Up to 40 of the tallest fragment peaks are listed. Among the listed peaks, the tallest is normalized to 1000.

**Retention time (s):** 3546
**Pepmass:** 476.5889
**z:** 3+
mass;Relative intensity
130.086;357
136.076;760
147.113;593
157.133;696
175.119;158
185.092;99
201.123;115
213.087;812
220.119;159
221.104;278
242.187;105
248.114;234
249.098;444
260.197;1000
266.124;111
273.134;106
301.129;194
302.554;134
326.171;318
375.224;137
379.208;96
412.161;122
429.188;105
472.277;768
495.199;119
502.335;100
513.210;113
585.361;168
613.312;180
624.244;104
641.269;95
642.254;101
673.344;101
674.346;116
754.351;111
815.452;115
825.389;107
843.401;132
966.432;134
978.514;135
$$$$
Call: ALQHYTELPDIK (99%)
Modified residues: none
Calculated mass: 1426.7456 Da
Precursor mass error: -0.5 ppm
Bond coverage: 7 of 11
Identified fragments: y1-NH3 130.086; immonium Y 136.076; y1 147.113; a2 157.133; int. PD-CO 185.092; int. PD 213.087; y2-H2O 242.187; y2 260.197; int. QH 266.124; int. HY-CO 273.134; int. HY 301.129; int. LPD 326.171; y3 375.224; int. LQH 379.208; int. QHY 429.188; y4 472.277; y5 585.361; b5 613.312; y7 815.452; b7-H2O 825.389; b7 843.401; y8 978.514

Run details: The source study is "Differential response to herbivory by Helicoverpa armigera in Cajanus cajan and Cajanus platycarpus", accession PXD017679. The sample analysed here came from Cajanus cajan. Recorded for this sample: material: leaf. Proteolytic enzyme: trypsin. These spectra were measured on Q Exactive HF.